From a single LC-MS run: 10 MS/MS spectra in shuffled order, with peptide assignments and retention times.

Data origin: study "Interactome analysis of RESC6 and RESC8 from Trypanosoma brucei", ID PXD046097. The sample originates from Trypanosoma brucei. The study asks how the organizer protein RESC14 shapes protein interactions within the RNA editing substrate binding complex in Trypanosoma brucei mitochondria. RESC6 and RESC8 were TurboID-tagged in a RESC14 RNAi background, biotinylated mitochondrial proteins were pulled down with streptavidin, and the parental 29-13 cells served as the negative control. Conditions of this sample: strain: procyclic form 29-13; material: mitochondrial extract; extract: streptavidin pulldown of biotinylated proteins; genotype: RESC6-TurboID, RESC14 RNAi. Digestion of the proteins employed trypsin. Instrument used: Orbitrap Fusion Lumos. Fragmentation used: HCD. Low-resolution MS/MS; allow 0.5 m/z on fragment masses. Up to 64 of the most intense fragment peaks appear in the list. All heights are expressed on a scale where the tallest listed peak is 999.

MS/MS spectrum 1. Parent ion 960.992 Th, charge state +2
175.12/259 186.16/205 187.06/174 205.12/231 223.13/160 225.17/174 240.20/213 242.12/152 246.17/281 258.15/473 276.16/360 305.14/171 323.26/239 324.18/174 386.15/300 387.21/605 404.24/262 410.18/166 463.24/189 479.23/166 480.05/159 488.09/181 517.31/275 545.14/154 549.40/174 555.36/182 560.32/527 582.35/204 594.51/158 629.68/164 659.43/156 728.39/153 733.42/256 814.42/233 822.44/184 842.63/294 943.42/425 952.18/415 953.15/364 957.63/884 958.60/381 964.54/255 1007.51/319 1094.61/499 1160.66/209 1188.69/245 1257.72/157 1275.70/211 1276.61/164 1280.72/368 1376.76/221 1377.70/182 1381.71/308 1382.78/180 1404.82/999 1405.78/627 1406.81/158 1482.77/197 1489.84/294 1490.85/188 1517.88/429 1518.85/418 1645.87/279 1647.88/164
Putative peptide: RLLATSSIDC[Carbamidomethyl]ASELQEK, probability 0.99
Peak assignments:
175.12/259 [none] 186.16/205 [none] 187.06/174 [none] 205.12/231 [none] 223.13/160 [none] 225.17/174 [none] 240.20/213 [none] 242.12/152 [a2] 246.17/281 [none] 258.15/473 [none] 276.16/360 [y2] 305.14/171 [none] 323.26/239 [none] 324.18/174 [none] 386.15/300 [none] 387.21/605 [y3-NH3] 404.24/262 [y3] 410.18/166 [none] 463.24/189 [none] 479.23/166 [none] 480.05/159 [none] 488.09/181 [none] 517.31/275 [y4] 545.14/154 [none] 549.40/174 [none] 555.36/182 [b5] 560.32/527 [none] 582.35/204 [none] 594.51/158 [none] 629.68/164 [none] 659.43/156 [none] 728.39/153 [none] 733.42/256 [y6] 814.42/233 [none] 822.44/184 [none] 842.63/294 [b8] 943.42/425 [none] 952.18/415 [parent-H2O++] 953.15/364 [none] 957.63/884 [b9] 958.60/381 [b9 M+1] 964.54/255 [y8] 1007.51/319 [none] 1094.61/499 [none] 1160.66/209 [a11] 1188.69/245 [b11] 1257.72/157 [b12-H2O] 1275.70/211 [b12] 1276.61/164 [b12 M+1] 1280.72/368 [none] 1376.76/221 [a13] 1377.70/182 [none] 1381.71/308 [none] 1382.78/180 [none] 1404.82/999 [b13] 1405.78/627 [b13 M+1] 1406.81/158 [none] 1482.77/197 [none] 1489.84/294 [a14] 1490.85/188 [none] 1517.88/429 [b14] 1518.85/418 [b14 M+1] 1645.87/279 [b15] 1647.88/164 [none]
Retention time: 40.9 min

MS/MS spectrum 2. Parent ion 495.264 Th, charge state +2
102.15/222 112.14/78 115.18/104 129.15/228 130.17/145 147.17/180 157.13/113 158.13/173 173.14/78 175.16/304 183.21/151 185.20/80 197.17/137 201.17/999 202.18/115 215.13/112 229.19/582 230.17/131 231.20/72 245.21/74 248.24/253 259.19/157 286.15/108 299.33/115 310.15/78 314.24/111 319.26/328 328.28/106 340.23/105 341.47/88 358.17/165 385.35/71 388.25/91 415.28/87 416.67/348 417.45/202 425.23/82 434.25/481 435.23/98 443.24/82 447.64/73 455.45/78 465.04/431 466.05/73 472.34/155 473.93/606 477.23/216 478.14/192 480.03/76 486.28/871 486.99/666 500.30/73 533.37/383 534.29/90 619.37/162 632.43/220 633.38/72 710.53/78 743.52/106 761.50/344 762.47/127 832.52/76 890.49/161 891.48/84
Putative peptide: VEEVVDATK, probability 0.99
Peak assignments:
102.15/222 [none] 112.14/78 [none] 115.18/104 [none] 129.15/228 [y1-H2O] 130.17/145 [none] 147.17/180 [y1] 157.13/113 [none] 158.13/173 [none] 173.14/78 [none] 175.16/304 [none] 183.21/151 [none] 185.20/80 [none] 197.17/137 [none] 201.17/999 [a2] 202.18/115 [none] 215.13/112 [none] 229.19/582 [b2] 230.17/131 [none] 231.20/72 [none] 245.21/74 [none] 248.24/253 [y2] 259.19/157 [none] 286.15/108 [none] 299.33/115 [none] 310.15/78 [none] 314.24/111 [none] 319.26/328 [y3] 328.28/106 [none] 340.23/105 [b3-H2O] 341.47/88 [none] 358.17/165 [b3] 385.35/71 [none] 388.25/91 [none] 415.28/87 [none] 416.67/348 [none] 417.45/202 [none] 425.23/82 [none] 434.25/481 [y4] 435.23/98 [y4 M+1] 443.24/82 [none] 447.64/73 [none] 455.45/78 [none] 465.04/431 [none] 466.05/73 [none] 472.34/155 [none] 473.93/606 [none] 477.23/216 [none] 478.14/192 [none] 480.03/76 [none] 486.28/871 [parent-H2O++] 486.99/666 [none] 500.30/73 [none] 533.37/383 [y5] 534.29/90 [y5 M+1] 619.37/162 [none] 632.43/220 [y6] 633.38/72 [y6 M+1] 710.53/78 [none] 743.52/106 [none] 761.50/344 [y7] 762.47/127 [y7 M+1] 832.52/76 [none] 890.49/161 [y8] 891.48/84 [y8 M+1]
Retention time: 25.5 min

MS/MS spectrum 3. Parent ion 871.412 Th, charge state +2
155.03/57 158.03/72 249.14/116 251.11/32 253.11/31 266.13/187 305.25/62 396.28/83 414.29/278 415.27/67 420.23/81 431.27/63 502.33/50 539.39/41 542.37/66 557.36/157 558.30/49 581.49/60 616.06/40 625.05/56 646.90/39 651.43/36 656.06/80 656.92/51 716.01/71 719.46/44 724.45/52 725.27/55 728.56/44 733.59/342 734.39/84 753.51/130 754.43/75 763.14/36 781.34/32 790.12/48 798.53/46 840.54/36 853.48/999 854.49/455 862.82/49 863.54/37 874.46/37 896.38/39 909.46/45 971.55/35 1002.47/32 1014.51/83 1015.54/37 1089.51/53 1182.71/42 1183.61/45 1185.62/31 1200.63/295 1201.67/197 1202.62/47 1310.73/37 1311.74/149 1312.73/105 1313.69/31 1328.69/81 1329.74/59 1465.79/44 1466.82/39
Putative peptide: YIHQGESSSPVHDSAK, probability 0.99
Peak assignments:
155.03/57 [none] 158.03/72 [none] 249.14/116 [a2] 251.11/32 [none] 253.11/31 [none] 266.13/187 [none] 305.25/62 [y3] 396.28/83 [b3-H2O] 414.29/278 [b3] 415.27/67 [b3 M+1] 420.23/81 [y4] 431.27/63 [none] 502.33/50 [none] 539.39/41 [y5-H2O] 542.37/66 [b4] 557.36/157 [y5] 558.30/49 [y5 M+1] 581.49/60 [b5-H2O] 616.06/40 [none] 625.05/56 [none] 646.90/39 [none] 651.43/36 [none] 656.06/80 [none] 656.92/51 [none] 716.01/71 [none] 719.46/44 [none] 724.45/52 [none] 725.27/55 [none] 728.56/44 [none] 733.59/342 [y14++] 734.39/84 [none] 753.51/130 [y7] 754.43/75 [y7 M+1] 763.14/36 [none] 781.34/32 [none] 790.12/48 [none] 798.53/46 [none] 840.54/36 [y8] 853.48/999 [none] 854.49/455 [none] 862.82/49 [none] 863.54/37 [none] 874.46/37 [a8] 896.38/39 [none] 909.46/45 [y9-H2O] 971.55/35 [b9-H2O] 1002.47/32 [none] 1014.51/83 [y10] 1015.54/37 [y10 M+1] 1089.51/53 [none] 1182.71/42 [y12-H2O] 1183.61/45 [y12-NH3] 1185.62/31 [b11] 1200.63/295 [y12] 1201.67/197 [y12 M+1] 1202.62/47 [none] 1310.73/37 [y13-H2O] 1311.74/149 [y13-NH3] 1312.73/105 [y13-NH3 M+1] 1313.69/31 [none] 1328.69/81 [y13] 1329.74/59 [y13 M+1] 1465.79/44 [y14] 1466.82/39 [y14 M+1]
Retention time: 20.5 min

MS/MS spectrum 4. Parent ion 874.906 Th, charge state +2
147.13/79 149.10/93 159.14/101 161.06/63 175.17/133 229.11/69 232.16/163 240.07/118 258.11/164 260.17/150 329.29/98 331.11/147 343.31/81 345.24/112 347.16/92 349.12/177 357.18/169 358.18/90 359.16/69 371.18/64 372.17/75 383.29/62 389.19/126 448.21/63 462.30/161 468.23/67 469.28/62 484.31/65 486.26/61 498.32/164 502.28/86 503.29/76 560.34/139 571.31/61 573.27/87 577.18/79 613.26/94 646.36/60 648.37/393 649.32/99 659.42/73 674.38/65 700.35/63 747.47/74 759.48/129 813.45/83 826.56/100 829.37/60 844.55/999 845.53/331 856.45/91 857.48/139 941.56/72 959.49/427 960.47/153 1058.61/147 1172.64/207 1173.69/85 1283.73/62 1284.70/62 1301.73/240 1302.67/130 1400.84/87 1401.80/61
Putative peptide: TSC[Carbamidomethyl]VENVDPVGEDSLK, probability 0.99
Peak assignments:
147.13/79 [y1] 149.10/93 [none] 159.14/101 [none] 161.06/63 [a2] 175.17/133 [none] 229.11/69 [none] 232.16/163 [none] 240.07/118 [none] 258.11/164 [none] 260.17/150 [y2] 329.29/98 [y3-H2O] 331.11/147 [b3-H2O] 343.31/81 [none] 345.24/112 [none] 347.16/92 [y3] 349.12/177 [b3] 357.18/169 [none] 358.18/90 [none] 359.16/69 [none] 371.18/64 [none] 372.17/75 [none] 383.29/62 [none] 389.19/126 [none] 448.21/63 [b4] 462.30/161 [y4] 468.23/67 [none] 469.28/62 [none] 484.31/65 [none] 486.26/61 [none] 498.32/164 [none] 502.28/86 [none] 503.29/76 [none] 560.34/139 [none] 571.31/61 [none] 573.27/87 [y5-H2O] 577.18/79 [b5] 613.26/94 [none] 646.36/60 [none] 648.37/393 [y6] 649.32/99 [y6 M+1] 659.42/73 [none] 674.38/65 [b6-NH3] 700.35/63 [none] 747.47/74 [y7] 759.48/129 [none] 813.45/83 [none] 826.56/100 [y8-H2O] 829.37/60 [none] 844.55/999 [y8] 845.53/331 [y8 M+1] 856.45/91 [none] 857.48/139 [none] 941.56/72 [y9-H2O] 959.49/427 [y9] 960.47/153 [y9 M+1] 1058.61/147 [y10] 1172.64/207 [y11] 1173.69/85 [y11 M+1] 1283.73/62 [y12-H2O] 1284.70/62 [y12-NH3] 1301.73/240 [y12] 1302.67/130 [y12 M+1] 1400.84/87 [y13] 1401.80/61 [y13 M+1]
Retention time: 40.4 min

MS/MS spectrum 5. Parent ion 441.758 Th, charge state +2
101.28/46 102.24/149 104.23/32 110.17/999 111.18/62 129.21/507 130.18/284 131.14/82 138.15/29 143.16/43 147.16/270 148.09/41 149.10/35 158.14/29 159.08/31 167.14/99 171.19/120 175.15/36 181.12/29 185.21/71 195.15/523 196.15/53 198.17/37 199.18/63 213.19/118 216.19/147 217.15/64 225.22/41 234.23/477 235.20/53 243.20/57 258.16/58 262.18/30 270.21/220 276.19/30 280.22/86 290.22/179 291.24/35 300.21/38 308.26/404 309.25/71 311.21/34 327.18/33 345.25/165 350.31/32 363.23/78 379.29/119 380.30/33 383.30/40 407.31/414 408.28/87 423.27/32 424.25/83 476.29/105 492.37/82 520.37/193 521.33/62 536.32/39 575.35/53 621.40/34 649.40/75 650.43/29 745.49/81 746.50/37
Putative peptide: HGIVLESK, probability 0.99
Peak assignments:
101.28/46 [none] 102.24/149 [none] 104.23/32 [none] 110.17/999 [none] 111.18/62 [none] 129.21/507 [y1-H2O] 130.18/284 [none] 131.14/82 [none] 138.15/29 [none] 143.16/43 [none] 147.16/270 [y1] 148.09/41 [none] 149.10/35 [none] 158.14/29 [none] 159.08/31 [none] 167.14/99 [a2] 171.19/120 [none] 175.15/36 [none] 181.12/29 [none] 185.21/71 [none] 195.15/523 [b2] 196.15/53 [none] 198.17/37 [none] 199.18/63 [none] 213.19/118 [none] 216.19/147 [y2-H2O] 217.15/64 [none] 225.22/41 [none] 234.23/477 [y2] 235.20/53 [none] 243.20/57 [none] 258.16/58 [none] 262.18/30 [none] 270.21/220 [none] 276.19/30 [none] 280.22/86 [a3] 290.22/179 [b3-H2O] 291.24/35 [none] 300.21/38 [none] 308.26/404 [b3] 309.25/71 [none] 311.21/34 [none] 327.18/33 [none] 345.25/165 [none] 350.31/32 [none] 363.23/78 [y3] 379.29/119 [a4] 380.30/33 [none] 383.30/40 [none] 407.31/414 [b4] 408.28/87 [b4 M+1] 423.27/32 [none] 424.25/83 [none] 476.29/105 [y4] 492.37/82 [a5] 520.37/193 [b5] 521.33/62 [b5 M+1] 536.32/39 [none] 575.35/53 [y5] 621.40/34 [a6] 649.40/75 [b6] 650.43/29 [b6 M+1] 745.49/81 [y7] 746.50/37 [y7 M+1]
Retention time: 26.0 min

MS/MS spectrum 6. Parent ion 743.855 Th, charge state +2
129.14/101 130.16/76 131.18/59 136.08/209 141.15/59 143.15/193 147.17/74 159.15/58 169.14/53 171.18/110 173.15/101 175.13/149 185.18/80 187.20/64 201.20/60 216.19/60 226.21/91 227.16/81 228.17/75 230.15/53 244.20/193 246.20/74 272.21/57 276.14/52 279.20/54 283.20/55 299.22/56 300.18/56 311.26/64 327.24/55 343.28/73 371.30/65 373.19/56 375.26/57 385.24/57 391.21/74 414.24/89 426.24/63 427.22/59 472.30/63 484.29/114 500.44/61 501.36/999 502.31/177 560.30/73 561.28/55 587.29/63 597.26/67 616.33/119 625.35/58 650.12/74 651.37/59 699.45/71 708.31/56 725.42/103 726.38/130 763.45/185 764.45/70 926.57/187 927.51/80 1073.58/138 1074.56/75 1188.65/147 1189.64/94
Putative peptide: AVQDFYFDPQTR, probability 0.99
Peak assignments:
129.14/101 [none] 130.16/76 [none] 131.18/59 [none] 136.08/209 [immonium Y] 141.15/59 [none] 143.15/193 [a2] 147.17/74 [none] 159.15/58 [none] 169.14/53 [none] 171.18/110 [b2] 173.15/101 [none] 175.13/149 [y1] 185.18/80 [none] 187.20/64 [none] 201.20/60 [none] 216.19/60 [none] 226.21/91 [none] 227.16/81 [none] 228.17/75 [none] 230.15/53 [none] 244.20/193 [none] 246.20/74 [none] 272.21/57 [none] 276.14/52 [y2] 279.20/54 [none] 283.20/55 [none] 299.22/56 [b3] 300.18/56 [none] 311.26/64 [none] 327.24/55 [none] 343.28/73 [none] 371.30/65 [none] 373.19/56 [none] 375.26/57 [none] 385.24/57 [none] 391.21/74 [none] 414.24/89 [b4] 426.24/63 [none] 427.22/59 [none] 472.30/63 [none] 484.29/114 [y4-NH3] 500.44/61 [none] 501.36/999 [y4] 502.31/177 [y4 M+1] 560.30/73 [none] 561.28/55 [none] 587.29/63 [none] 597.26/67 [none] 616.33/119 [y5] 625.35/58 [none] 650.12/74 [none] 651.37/59 [none] 699.45/71 [none] 708.31/56 [none] 725.42/103 [none] 726.38/130 [none] 763.45/185 [y6] 764.45/70 [y6 M+1] 926.57/187 [y7] 927.51/80 [y7 M+1] 1073.58/138 [y8] 1074.56/75 [y8 M+1] 1188.65/147 [y9] 1189.64/94 [y9 M+1]
Retention time: 49.8 min

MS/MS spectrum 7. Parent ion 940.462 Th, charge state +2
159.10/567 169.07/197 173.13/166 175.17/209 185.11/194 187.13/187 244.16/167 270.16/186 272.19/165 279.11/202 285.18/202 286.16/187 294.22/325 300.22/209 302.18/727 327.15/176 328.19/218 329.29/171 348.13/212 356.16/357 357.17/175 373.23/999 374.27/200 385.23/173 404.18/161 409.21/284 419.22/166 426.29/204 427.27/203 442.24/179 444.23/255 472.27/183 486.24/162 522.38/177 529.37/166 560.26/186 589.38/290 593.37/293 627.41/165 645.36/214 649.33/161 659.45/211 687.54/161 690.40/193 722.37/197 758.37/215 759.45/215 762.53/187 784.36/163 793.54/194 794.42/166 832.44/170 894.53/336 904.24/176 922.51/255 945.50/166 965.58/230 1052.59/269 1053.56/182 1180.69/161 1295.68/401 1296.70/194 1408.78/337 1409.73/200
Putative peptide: WDAVLDQSATAEAIDFK, probability 0.99
Peak assignments:
159.10/567 [none] 169.07/197 [none] 173.13/166 [none] 175.17/209 [none] 185.11/194 [none] 187.13/187 [none] 244.16/167 [none] 270.16/186 [none] 272.19/165 [none] 279.11/202 [none] 285.18/202 [none] 286.16/187 [none] 294.22/325 [y2] 300.22/209 [none] 302.18/727 [b2] 327.15/176 [none] 328.19/218 [none] 329.29/171 [none] 348.13/212 [none] 356.16/357 [none] 357.17/175 [none] 373.23/999 [b3] 374.27/200 [b3 M+1] 385.23/173 [none] 404.18/161 [none] 409.21/284 [y3] 419.22/166 [none] 426.29/204 [none] 427.27/203 [none] 442.24/179 [none] 444.23/255 [a4] 472.27/183 [b4] 486.24/162 [none] 522.38/177 [y4] 529.37/166 [none] 560.26/186 [none] 589.38/290 [none] 593.37/293 [y5] 627.41/165 [none] 645.36/214 [none] 649.33/161 [none] 659.45/211 [none] 687.54/161 [none] 690.40/193 [none] 722.37/197 [y6] 758.37/215 [none] 759.45/215 [none] 762.53/187 [none] 784.36/163 [none] 793.54/194 [y7] 794.42/166 [none] 832.44/170 [none] 894.53/336 [y8] 904.24/176 [none] 922.51/255 [none] 945.50/166 [none] 965.58/230 [y9] 1052.59/269 [y10] 1053.56/182 [y10 M+1] 1180.69/161 [y11] 1295.68/401 [y12] 1296.70/194 [y12 M+1] 1408.78/337 [y13] 1409.73/200 [y13 M+1]
Retention time: 58.4 min

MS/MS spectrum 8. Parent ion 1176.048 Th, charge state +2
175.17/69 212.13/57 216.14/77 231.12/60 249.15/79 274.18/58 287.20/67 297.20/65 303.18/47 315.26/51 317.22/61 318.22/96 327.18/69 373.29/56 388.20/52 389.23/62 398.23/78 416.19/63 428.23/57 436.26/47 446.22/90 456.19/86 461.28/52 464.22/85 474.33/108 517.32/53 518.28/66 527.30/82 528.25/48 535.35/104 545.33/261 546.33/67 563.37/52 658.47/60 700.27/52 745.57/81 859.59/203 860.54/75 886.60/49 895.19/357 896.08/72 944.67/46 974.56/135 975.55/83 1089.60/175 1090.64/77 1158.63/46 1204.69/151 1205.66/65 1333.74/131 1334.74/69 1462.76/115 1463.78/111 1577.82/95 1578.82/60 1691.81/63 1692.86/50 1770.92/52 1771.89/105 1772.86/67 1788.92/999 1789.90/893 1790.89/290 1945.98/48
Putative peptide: FTSAGVPNDEEDDDNSIATVVR, probability 0.99
Peak assignments:
175.17/69 [y1] 212.13/57 [none] 216.14/77 [none] 231.12/60 [b2-H2O] 249.15/79 [b2] 274.18/58 [y2] 287.20/67 [none] 297.20/65 [none] 303.18/47 [none] 315.26/51 [none] 317.22/61 [none] 318.22/96 [b3-H2O] 327.18/69 [none] 373.29/56 [y3] 388.20/52 [none] 389.23/62 [b4-H2O] 398.23/78 [none] 416.19/63 [none] 428.23/57 [none] 436.26/47 [a5] 446.22/90 [b5-H2O] 456.19/86 [none] 461.28/52 [none] 464.22/85 [b5] 474.33/108 [y4] 517.32/53 [none] 518.28/66 [none] 527.30/82 [none] 528.25/48 [none] 535.35/104 [a6] 545.33/261 [b6-H2O or y5] 546.33/67 [none] 563.37/52 [b6] 658.47/60 [y6] 700.27/52 [none] 745.57/81 [y7] 859.59/203 [y8] 860.54/75 [y8 M+1] 886.60/49 [none] 895.19/357 [y16++] 896.08/72 [none] 944.67/46 [y17++] 974.56/135 [y9] 975.55/83 [y9 M+1] 1089.60/175 [y10] 1090.64/77 [y10 M+1] 1158.63/46 [none] 1204.69/151 [y11] 1205.66/65 [y11 M+1] 1333.74/131 [y12] 1334.74/69 [y12 M+1] 1462.76/115 [y13] 1463.78/111 [y13 M+1] 1577.82/95 [y14] 1578.82/60 [y14 M+1] 1691.81/63 [y15] 1692.86/50 [y15 M+1] 1770.92/52 [y16-H2O] 1771.89/105 [y16-NH3] 1772.86/67 [y16-NH3 M+1] 1788.92/999 [y16] 1789.90/893 [y16 M+1] 1790.89/290 [none] 1945.98/48 [none]
Retention time: 47.9 min

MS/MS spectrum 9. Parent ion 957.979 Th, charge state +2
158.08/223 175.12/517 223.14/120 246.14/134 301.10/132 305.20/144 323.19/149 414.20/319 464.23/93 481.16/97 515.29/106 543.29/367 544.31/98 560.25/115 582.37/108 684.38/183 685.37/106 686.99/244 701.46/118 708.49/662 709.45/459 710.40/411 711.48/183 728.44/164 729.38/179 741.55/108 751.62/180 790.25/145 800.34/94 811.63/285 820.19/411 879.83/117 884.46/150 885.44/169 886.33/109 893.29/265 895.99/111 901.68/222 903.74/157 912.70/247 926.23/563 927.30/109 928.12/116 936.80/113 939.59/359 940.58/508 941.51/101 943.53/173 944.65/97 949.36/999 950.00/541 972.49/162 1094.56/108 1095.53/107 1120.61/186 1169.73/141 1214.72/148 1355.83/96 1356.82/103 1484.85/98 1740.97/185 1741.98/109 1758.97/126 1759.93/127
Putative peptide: IYHEWNEGGKPC[Carbamidomethyl]LRR, probability 0.99
Peak assignments:
158.08/223 [y1-NH3] 175.12/517 [y1] 223.14/120 [none] 246.14/134 [none] 301.10/132 [none] 305.20/144 [none] 323.19/149 [none] 414.20/319 [b3] 464.23/93 [none] 481.16/97 [none] 515.29/106 [a4] 543.29/367 [b4] 544.31/98 [b4 M+1] 560.25/115 [none] 582.37/108 [none] 684.38/183 [y5-NH3] 685.37/106 [y5-NH3 M+1] 686.99/244 [y11++] 701.46/118 [y5] 708.49/662 [none] 709.45/459 [none] 710.40/411 [none] 711.48/183 [none] 728.44/164 [none] 729.38/179 [b5] 741.55/108 [none] 751.62/180 [y12++] 790.25/145 [none] 800.34/94 [none] 811.63/285 [none] 820.19/411 [y13++] 879.83/117 [none] 884.46/150 [none] 885.44/169 [none] 886.33/109 [none] 893.29/265 [none] 895.99/111 [none] 901.68/222 [y14++] 903.74/157 [none] 912.70/247 [none] 926.23/563 [none] 927.30/109 [none] 928.12/116 [none] 936.80/113 [none] 939.59/359 [none] 940.58/508 [none] 941.51/101 [none] 943.53/173 [y8] 944.65/97 [y8 M+1] 949.36/999 [parent-H2O++] 950.00/541 [none] 972.49/162 [b7] 1094.56/108 [none] 1095.53/107 [none] 1120.61/186 [none] 1169.73/141 [none] 1214.72/148 [b10] 1355.83/96 [none] 1356.82/103 [none] 1484.85/98 [none] 1740.97/185 [b14] 1741.98/109 [b14 M+1] 1758.97/126 [none] 1759.93/127 [none]
Retention time: 28.3 min

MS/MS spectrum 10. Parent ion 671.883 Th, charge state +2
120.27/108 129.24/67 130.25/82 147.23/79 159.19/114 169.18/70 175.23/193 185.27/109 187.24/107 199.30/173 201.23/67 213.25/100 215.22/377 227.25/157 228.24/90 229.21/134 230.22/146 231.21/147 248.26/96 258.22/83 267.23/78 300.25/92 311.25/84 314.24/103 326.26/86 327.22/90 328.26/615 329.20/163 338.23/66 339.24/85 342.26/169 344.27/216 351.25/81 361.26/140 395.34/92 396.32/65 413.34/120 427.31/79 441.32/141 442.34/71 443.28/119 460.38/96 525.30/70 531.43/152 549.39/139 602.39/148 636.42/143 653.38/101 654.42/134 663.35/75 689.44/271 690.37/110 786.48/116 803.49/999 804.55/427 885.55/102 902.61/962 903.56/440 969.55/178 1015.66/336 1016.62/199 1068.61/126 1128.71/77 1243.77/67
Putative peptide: VDLLVNSAAVWR, probability 0.99
Peak assignments:
120.27/108 [none] 129.24/67 [none] 130.25/82 [none] 147.23/79 [none] 159.19/114 [immonium W] 169.18/70 [none] 175.23/193 [y1] 185.27/109 [none] 187.24/107 [a2] 199.30/173 [none] 201.23/67 [none] 213.25/100 [none] 215.22/377 [b2] 227.25/157 [none] 228.24/90 [none] 229.21/134 [none] 230.22/146 [none] 231.21/147 [none] 248.26/96 [none] 258.22/83 [none] 267.23/78 [none] 300.25/92 [a3] 311.25/84 [none] 314.24/103 [none] 326.26/86 [none] 327.22/90 [none] 328.26/615 [b3] 329.20/163 [none] 338.23/66 [none] 339.24/85 [none] 342.26/169 [none] 344.27/216 [y2-NH3] 351.25/81 [none] 361.26/140 [y2] 395.34/92 [none] 396.32/65 [none] 413.34/120 [a4] 427.31/79 [none] 441.32/141 [b4] 442.34/71 [none] 443.28/119 [y3-NH3] 460.38/96 [y3] 525.30/70 [none] 531.43/152 [y4] 549.39/139 [none] 602.39/148 [y5] 636.42/143 [b6-H2O] 653.38/101 [none] 654.42/134 [b6] 663.35/75 [none] 689.44/271 [y6] 690.37/110 [y6 M+1] 786.48/116 [y7-NH3] 803.49/999 [y7] 804.55/427 [y7 M+1] 885.55/102 [y8-NH3] 902.61/962 [y8] 903.56/440 [y8 M+1] 969.55/178 [none] 1015.66/336 [y9] 1016.62/199 [y9 M+1] 1068.61/126 [none] 1128.71/77 [y10] 1243.77/67 [y11]
Retention time: 59.2 min